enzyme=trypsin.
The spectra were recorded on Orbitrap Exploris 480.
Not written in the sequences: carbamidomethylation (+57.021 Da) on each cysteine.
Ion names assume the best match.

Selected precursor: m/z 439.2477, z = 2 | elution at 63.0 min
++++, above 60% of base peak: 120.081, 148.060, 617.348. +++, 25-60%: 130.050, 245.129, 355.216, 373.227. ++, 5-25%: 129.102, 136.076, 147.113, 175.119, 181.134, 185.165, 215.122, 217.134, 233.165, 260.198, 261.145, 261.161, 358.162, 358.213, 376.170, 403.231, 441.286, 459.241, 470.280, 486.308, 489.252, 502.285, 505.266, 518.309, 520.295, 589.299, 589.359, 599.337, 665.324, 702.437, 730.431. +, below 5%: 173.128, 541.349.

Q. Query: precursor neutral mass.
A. It is 876.481 Da, since (m/z − 1.00728) × 2 gives that value.

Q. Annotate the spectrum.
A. y1 +E 148.060, y2 +I 261.145, y4 +PF 505.266, b3 +KLM 373.227, b4 +P 470.280, b5 +F 617.348, b6 +I 730.431, y1-H2O 130.050, b3-H2O 355.216, b5-H2O 599.337, a6 702.437, internal PF-CO 217.134, internal FI-CO 233.165, internal PF 245.129, internal FI 261.161, internal PFI 358.213, internal MPF 376.170, internal LMPF 489.252, Imm-F 120.081

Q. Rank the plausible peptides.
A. KLMPFIE
ID confidence: probable, 95%

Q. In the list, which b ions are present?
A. b3, b4, b5 and b6.